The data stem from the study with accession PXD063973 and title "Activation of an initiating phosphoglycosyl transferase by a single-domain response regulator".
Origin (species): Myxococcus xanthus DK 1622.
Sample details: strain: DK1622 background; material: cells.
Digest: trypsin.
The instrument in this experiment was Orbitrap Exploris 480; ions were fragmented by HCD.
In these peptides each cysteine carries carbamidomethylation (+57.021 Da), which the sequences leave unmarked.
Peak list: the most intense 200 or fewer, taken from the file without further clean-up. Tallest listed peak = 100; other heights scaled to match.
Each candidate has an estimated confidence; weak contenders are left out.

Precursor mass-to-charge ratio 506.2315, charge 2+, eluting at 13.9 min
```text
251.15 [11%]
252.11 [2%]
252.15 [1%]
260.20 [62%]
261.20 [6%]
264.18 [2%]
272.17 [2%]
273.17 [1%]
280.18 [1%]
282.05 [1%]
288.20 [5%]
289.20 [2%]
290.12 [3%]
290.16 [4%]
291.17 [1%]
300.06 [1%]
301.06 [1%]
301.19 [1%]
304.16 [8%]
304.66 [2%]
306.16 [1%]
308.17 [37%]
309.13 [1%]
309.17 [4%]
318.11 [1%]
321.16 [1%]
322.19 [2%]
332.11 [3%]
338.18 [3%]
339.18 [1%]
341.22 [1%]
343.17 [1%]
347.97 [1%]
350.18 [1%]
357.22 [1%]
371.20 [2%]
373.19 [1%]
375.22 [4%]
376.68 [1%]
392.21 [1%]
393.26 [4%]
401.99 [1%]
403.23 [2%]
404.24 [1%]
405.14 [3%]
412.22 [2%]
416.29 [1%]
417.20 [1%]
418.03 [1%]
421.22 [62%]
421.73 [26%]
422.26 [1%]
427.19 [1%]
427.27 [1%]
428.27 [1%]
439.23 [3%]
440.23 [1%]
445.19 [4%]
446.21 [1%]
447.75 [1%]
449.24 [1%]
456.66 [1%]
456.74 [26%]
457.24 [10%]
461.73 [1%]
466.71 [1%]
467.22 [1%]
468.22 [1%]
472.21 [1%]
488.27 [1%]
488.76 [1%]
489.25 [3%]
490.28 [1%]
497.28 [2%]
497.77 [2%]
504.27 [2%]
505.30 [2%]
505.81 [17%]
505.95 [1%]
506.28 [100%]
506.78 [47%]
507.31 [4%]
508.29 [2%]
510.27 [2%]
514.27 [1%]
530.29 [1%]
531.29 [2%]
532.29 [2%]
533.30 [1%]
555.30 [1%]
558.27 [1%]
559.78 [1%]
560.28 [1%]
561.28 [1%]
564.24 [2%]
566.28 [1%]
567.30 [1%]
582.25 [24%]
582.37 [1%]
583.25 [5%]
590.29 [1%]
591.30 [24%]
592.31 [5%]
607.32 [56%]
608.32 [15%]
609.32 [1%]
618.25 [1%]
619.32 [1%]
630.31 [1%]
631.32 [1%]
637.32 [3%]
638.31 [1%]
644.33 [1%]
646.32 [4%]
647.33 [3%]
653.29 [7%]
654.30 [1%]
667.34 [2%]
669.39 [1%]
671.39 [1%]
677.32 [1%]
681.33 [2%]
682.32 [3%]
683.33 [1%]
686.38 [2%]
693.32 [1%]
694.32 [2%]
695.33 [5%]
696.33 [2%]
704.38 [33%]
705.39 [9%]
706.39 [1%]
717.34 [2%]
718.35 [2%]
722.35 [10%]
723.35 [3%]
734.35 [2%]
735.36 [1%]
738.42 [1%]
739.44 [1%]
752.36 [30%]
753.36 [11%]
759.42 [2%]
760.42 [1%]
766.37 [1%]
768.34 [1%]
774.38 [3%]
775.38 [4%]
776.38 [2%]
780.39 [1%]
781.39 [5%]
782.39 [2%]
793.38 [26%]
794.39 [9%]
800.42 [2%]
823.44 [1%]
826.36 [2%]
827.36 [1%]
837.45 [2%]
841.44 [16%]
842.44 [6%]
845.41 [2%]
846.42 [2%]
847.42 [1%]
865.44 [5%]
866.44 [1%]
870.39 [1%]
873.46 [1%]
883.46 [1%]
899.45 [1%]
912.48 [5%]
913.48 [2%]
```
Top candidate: SMADPATYR [99%]
Mass error: -0.7 ppm
Matched intensity: 23%
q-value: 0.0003
Taxon: Myxococcus xanthus
Order not shown by the fragments: S1-M2, Y8-R9
What each peak is: {"290.12": "b3", "304.16": "y5^2", "304.66": "y5^2 isotope", "318.11": "int(MAD)", "321.16": "y2-NH3", "338.18": "y2", "339.18": "y2 isotope", "405.14": "b4", "421.22": "y3-H2O", "439.23": "y3", "440.23": "y3 isotope", "510.27": "y4", "590.29": "y5-NH3", "607.32": "y5", "608.32": "y5 isotope", "722.35": "y6", "723.35": "y6 isotope", "775.38": "y7-H2O", "776.38": "y7-H2O isotope", "793.38": "y7", "794.39": "y7 isotope"}